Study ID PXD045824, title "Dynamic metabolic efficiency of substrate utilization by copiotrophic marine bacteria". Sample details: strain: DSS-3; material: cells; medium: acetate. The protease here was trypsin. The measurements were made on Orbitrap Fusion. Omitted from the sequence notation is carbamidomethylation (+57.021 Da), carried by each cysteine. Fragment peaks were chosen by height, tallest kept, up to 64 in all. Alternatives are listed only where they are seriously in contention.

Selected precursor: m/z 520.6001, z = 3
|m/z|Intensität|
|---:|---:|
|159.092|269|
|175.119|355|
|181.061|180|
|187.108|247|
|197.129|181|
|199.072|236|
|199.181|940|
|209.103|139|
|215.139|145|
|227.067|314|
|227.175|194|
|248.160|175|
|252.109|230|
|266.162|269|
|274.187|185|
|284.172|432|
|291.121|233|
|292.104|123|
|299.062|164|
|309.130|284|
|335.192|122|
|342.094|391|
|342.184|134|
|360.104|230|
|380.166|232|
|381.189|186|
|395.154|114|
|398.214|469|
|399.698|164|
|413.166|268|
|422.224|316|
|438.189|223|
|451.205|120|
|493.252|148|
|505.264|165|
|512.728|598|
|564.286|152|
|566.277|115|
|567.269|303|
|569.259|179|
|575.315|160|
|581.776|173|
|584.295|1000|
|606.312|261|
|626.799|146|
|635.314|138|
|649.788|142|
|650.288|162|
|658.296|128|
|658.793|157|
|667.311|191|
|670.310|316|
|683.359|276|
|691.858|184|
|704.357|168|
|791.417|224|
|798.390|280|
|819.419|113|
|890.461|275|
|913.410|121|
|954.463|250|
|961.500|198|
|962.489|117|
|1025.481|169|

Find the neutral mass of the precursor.
1558.778 Da, calculated as (m/z − 1.00728) × 3.

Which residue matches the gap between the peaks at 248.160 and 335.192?
The spacing comes out at 87.032. That corresponds to serine (S), residue mass 87.032.

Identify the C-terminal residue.
The residue is lysine (K).

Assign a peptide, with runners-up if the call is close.
LLGNHAANVTM[Oxidation]SSTK (confidence 0.99)

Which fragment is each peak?
y2 at 248.160, y3 at 335.192, y4 at 422.224, y5 at 569.259, y6 at 670.310, y9 at 954.463, y11++ at 581.776, y13++ at 667.311, b2 at 227.175, b8 at 791.417, y3-H2O++ at 159.092, y5-CH4SO at 505.264, y6-CH4SO at 606.312, y8-CH4SO at 819.419, y9-CH4SO at 890.461, y10-CH4SO at 961.500, y13-CH4SO++ at 635.314, y13-NH3++ at 658.793, a2 at 199.181, internal-GNH at 309.130, internal-GNHA at 380.166

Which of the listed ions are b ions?
b2 and b8.

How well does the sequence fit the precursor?
The m/z calculates to 520.5997, so the error is +0.7 ppm.

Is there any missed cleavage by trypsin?
It has none.

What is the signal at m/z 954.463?
The signal at m/z 954.463 corresponds to y9, namely the last 9 residues (ANVTMSSTK), charge 1+.